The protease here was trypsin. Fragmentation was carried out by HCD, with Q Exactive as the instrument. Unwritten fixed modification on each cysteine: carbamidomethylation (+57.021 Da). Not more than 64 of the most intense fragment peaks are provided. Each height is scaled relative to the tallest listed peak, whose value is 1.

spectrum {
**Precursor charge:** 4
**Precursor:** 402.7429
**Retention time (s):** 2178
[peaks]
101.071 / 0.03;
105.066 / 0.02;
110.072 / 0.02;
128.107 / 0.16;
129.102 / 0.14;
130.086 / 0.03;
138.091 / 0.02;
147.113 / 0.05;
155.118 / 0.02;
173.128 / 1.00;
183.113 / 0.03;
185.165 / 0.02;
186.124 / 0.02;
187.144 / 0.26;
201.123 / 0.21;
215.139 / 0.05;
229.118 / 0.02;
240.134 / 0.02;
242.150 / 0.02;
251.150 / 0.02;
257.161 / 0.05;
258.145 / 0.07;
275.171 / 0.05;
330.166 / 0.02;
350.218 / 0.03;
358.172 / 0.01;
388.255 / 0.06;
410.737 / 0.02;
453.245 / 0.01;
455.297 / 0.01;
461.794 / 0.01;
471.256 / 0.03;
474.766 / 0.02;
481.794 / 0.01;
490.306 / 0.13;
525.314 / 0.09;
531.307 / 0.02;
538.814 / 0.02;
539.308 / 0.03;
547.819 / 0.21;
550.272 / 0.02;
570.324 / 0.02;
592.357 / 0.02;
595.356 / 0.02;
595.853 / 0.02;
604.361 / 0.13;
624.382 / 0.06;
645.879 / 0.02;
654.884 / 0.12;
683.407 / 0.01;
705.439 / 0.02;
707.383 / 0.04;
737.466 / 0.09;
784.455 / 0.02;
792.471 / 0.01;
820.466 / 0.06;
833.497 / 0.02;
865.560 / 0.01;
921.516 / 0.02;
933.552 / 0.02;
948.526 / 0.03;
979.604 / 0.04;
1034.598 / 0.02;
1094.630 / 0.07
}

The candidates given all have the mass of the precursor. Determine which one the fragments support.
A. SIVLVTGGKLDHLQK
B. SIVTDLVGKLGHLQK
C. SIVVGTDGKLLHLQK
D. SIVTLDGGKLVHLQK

D, i.e. SIVTLDGGKLVHLQK.

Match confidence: near certain
Fragment annotation: y1+ 147.113, y2+ 275.171, y2++ 138.091, y3+ 388.255, y4+ 525.314, y5+ 624.382, y6+ 737.466, y7+ 865.560, y8++ 461.794, y9+ 979.604, y9++ 490.306, y10+ 1094.630, y10++ 547.819, y11++ 604.361, y12++ 654.884, b2+ 201.123, y1-H2O+ 129.102, y1-NH3+ 130.086, y2-H2O+ 257.161, y2-NH3+ 258.145, y9-NH3++ 481.794, y10-H2O++ 538.814, y10-NH3++ 539.308, y11-H2O++ 595.356, y11-NH3++ 595.853, y12-H2O++ 645.879, b2-H2O+ 183.113, a2+ 173.128, internal GK 186.124, internal TL-CO 187.144, internal TL 215.139, internal LD 229.118, internal LQ 242.150, internal HL 251.150, internal TLD 330.166, internal LVH 350.218, internal DGGK 358.172, imm. Q 101.071, imm. H 110.072